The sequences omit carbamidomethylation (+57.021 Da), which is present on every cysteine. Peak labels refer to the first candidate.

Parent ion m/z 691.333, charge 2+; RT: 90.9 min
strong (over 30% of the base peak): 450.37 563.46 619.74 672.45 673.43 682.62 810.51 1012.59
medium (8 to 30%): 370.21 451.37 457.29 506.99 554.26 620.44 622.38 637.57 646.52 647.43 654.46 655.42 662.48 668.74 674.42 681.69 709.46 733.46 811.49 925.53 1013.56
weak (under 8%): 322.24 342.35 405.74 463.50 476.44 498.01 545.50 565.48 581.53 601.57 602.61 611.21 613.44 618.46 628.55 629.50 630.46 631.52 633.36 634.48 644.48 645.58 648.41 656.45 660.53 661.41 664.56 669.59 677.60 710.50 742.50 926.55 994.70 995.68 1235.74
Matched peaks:
y3 +FRK	450.37
y4 +D	565.48
y5 +G	622.38
y6 +S	709.46
y7 +T	810.51
y8 +D	925.53
y8++	463.50
y9 +S	1012.59
y9++	506.99
y10++ +I	563.46
y11++ +I	619.74
b3 +[Formyl]-DII	370.21
b4 +S	457.29
b6 +DT	673.43
b11	1235.74
b5-H2O	554.26
b6-H2O	655.42
b7-H2O	742.50
a3	342.35
p-H2O++	682.62
y3 13C	451.37
b6-H2O 13C	656.45
b6 13C	674.42
y6 13C	710.50
y7 13C	811.49
y8 13C	926.55
y9 13C	1013.56
Putative peptide: [Formyl]-DIISDTSGDFRK
Confidence: 0.90
PTMs: formylation on the N-terminus
Chemical formula: C58H92N16O23
Theoretical neutral mass: 1380.6521 Da
Explained intensity: 66%
Cleavages seen: 10 of 11
Order not fixed by the main ion series: F10-R11

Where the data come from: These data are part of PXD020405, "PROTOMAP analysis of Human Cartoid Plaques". The biological source of the sample is Homo sapiens. Proteins were digested with trypsin. Fragmentation technique: CID. MS2 resolution: low (0.5 m/z tolerance).